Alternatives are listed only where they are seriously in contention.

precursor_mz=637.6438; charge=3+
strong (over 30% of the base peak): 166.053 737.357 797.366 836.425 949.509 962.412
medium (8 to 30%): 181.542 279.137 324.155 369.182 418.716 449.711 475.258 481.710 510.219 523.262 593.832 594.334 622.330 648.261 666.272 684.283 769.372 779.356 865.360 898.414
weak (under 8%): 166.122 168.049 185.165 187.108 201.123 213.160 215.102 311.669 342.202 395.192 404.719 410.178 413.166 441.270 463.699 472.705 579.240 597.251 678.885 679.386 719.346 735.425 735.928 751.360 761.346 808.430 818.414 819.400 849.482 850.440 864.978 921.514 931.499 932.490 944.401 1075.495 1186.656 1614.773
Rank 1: HSNALVDVLPPEADSSIM[Oxidation]
Conf.: 99%
PTMs: oxidation on M18
Precursor error: +0.2 ppm
Backbone bonds with an ion: 9 of 17
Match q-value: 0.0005
Species: Homo sapiens
Measured neutral mass: 1909.910 Da
Cleavage: one end was not made by the enzyme
Order not shown by the fragments: H1-A4, P11-S16
Assigned peaks:
166.053 y1
185.165 internal LV-28
187.108 internal VD-28
201.123 internal SI
213.160 internal LV
215.102 internal VD
279.137 y2
311.669 b6^2
324.155 internal PPE
369.182 b7^2
395.192 internal PPEA
410.178 b4
413.166 internal PEAD
418.716 b8^2
475.258 b9^2
510.219 internal PPEAD
523.262 b5
594.334 a6
597.251 internal PPEADS
622.330 b6
719.346 b7-18
737.357 b7
808.430 a8
818.414 b8-18
819.400 b8-17
836.425 b8
865.360 y8
898.414 y9-64
921.514 a9
931.499 b9-18
932.490 b9-17
944.401 y9-18
949.509 b9
962.412 y9
1075.495 y10
1614.773 b16-18

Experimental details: The analysed material came from Homo sapiens. The sample: treatment: in situ SDA crosslinking with UV; fraction: SEC fraction 6. Proteins were subjected to digestion with trypsin. Instrument: Orbitrap Eclipse.